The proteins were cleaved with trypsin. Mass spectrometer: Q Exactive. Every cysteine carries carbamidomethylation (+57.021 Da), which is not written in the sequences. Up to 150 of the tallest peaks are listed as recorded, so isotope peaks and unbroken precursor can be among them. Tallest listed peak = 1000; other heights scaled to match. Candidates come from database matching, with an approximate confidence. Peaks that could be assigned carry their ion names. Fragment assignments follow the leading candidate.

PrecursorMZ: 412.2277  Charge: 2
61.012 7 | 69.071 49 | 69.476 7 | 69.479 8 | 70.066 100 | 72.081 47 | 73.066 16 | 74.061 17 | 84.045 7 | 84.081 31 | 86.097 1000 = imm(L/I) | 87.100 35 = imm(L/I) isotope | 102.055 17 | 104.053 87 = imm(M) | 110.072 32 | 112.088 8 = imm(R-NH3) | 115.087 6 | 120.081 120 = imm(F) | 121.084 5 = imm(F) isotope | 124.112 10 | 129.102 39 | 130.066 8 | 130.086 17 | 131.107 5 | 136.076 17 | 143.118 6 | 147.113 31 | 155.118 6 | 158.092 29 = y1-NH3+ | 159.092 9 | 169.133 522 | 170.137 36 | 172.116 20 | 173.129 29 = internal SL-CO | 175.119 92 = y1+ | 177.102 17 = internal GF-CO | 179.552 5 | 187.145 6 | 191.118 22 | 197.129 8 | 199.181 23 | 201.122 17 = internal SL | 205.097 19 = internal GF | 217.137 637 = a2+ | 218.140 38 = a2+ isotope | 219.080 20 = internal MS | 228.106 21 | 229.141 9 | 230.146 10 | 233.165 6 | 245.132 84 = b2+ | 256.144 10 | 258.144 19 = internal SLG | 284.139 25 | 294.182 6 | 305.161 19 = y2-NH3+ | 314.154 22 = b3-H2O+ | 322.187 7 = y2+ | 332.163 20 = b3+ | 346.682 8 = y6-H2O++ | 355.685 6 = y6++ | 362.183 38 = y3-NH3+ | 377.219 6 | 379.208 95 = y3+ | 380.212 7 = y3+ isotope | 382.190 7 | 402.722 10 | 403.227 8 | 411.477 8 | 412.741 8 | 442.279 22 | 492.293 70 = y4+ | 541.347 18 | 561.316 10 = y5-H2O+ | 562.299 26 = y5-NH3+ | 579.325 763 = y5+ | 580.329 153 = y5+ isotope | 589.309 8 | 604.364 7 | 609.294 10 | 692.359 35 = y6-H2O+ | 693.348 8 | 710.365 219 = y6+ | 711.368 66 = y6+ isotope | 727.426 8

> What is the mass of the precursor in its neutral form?
Taking the proton mass 1.00728 off the m/z and then multiplying by 2 gives 822.441 Da.

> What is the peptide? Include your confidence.
IMSLGFR
Estimated probability: 0.99